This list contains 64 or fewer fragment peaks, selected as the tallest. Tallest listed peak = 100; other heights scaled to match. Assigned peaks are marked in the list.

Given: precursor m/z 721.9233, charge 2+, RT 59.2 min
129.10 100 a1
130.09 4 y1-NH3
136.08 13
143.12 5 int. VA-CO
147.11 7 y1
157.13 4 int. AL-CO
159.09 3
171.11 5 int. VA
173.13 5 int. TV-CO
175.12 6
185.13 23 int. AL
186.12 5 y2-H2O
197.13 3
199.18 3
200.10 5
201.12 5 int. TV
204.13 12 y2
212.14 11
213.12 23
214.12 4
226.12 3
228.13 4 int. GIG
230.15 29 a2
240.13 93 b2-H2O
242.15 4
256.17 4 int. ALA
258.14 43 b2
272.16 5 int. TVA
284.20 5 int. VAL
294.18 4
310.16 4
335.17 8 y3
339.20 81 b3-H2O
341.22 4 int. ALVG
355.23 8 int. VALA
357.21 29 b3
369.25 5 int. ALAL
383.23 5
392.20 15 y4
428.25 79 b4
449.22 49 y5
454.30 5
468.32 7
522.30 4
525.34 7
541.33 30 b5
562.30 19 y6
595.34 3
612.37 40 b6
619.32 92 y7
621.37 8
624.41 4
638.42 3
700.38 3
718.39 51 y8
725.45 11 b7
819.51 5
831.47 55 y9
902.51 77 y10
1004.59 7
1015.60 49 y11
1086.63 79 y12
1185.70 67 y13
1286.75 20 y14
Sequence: (+57.02)-VTVALALVGIGGMGK, 85%
PTMs: carbamidomethylation on the N-terminus
Formula: C64H115N17O18S
Precursor error: -0.4 ppm
Intensity explained: 89%
Cleavages seen: 14 of 14
Organism: Drosophila melanogaster
Observed mass: 1441.832 Da
Order not shown by the fragments: none

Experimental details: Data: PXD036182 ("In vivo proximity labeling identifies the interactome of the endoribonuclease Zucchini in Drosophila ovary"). The specimen is from Drosophila melanogaster. Recorded for this sample: material: ovary; genotype: transgenic Zucchini-TurboID; treatment: bait: Zucchini-TurboID; extract: streptavidin-enriched biotinylated peptides. The peptides come from proteins digested with trypsin. MS2 spectra: HCD, acquired on Orbitrap Eclipse.